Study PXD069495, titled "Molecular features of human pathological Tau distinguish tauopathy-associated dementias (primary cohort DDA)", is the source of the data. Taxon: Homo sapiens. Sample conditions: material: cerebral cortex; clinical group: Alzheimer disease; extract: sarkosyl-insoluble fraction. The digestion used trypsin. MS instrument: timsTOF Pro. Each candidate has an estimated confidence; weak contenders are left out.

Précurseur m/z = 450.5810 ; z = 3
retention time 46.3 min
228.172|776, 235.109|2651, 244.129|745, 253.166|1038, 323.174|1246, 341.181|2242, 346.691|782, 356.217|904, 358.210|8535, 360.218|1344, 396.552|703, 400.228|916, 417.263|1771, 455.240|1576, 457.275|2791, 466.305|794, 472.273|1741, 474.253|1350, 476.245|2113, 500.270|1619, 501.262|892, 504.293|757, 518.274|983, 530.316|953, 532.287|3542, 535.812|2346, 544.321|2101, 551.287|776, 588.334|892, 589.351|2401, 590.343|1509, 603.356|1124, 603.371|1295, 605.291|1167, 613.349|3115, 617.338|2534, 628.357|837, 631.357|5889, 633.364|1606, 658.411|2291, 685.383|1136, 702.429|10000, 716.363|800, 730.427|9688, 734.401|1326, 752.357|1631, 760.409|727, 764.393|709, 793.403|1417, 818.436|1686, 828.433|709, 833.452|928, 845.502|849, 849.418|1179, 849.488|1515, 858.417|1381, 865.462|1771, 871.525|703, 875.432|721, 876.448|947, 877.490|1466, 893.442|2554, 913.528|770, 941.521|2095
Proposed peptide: DFLRPYTVPNK (prob. 75%)
What each peak is:
358.210 → y3 +PNK
457.275 → y4 +V
818.436 → y7 +PYT
544.321 → y9++ +LR
532.287 → b4
893.442 → b7 +PYT
244.129 → y2-NH3
341.181 → y3-NH3
535.812 → y9-NH3++
875.432 → b7-H2O
235.109 → a2
504.293 → a4
417.263 → int FLR
518.274 → int RPYT